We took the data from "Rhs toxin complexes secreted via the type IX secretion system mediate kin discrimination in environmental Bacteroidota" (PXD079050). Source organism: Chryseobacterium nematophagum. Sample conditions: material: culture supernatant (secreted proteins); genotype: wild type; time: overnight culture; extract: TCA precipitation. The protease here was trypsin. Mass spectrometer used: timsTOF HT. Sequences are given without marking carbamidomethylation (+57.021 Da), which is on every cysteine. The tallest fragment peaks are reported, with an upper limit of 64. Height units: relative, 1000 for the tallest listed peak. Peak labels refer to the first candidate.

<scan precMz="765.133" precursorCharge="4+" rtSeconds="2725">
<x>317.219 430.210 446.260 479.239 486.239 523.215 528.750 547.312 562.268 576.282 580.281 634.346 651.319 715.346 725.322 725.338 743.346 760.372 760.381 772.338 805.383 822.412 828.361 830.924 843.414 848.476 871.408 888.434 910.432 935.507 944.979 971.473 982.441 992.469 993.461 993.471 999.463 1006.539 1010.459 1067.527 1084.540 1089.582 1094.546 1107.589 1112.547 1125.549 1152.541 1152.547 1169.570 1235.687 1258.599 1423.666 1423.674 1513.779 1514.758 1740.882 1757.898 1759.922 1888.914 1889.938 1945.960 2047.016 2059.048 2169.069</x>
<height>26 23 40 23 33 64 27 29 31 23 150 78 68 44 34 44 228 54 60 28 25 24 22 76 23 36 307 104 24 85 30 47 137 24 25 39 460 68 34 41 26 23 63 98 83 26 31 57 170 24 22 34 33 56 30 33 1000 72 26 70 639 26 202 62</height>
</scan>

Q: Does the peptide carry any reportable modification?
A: No, none to report.

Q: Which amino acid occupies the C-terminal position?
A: Lysine, symbol K.

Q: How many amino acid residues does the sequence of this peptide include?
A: It has 28 residues.

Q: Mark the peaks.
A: 317.219 (y3 +LGK), 446.260 (y4 +E), 547.312 (y5 +T), 634.346 (y6 +S), 848.476 (y8 +TL), 935.507 (y9 +S), 1006.539 (y10 +A), 1107.589 (y11 +T), 1235.687 (y12 +K), 1513.779 (y14 +YD), 830.924 (y15^2 +F), 1757.898 (y16 +P), 1888.914 (y17 +M), 944.979 (y17^2), 1945.960 (y18 +G), 2059.048 (y19 +I), 479.239 (b5), 580.281 (b6 +T), 743.346 (b7 +Y), 871.408 (b8 +Q), 999.463 (b9 +Q), 1112.547 (b10 +I), 1169.570 (b11 +G), 1089.582 (y11-H2O), 822.412 (y15-NH3^2), 1740.882 (y16-NH3), 2169.069 (y20-H2O), 562.268 (b6-H2O), 725.338 (b7-H2O), 982.441 (b9-NH3), 1094.546 (b10-H2O), 1152.541 (b11-NH3), 576.282 (b11-H2O^2), 843.414 (a8), 971.473 (a9), 430.210 (int QIGM), 651.319 (int PFYDK)

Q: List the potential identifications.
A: AVNHGTYQQIGMPFYDKTASTLSTELGK (99%)

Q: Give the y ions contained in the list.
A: y3, y4, y5, y6, y8, y9, y10, y11, y12, y14, y15, y16, y17, y18 and y19.

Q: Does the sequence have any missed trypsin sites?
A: Yes: after K17 (1 in all).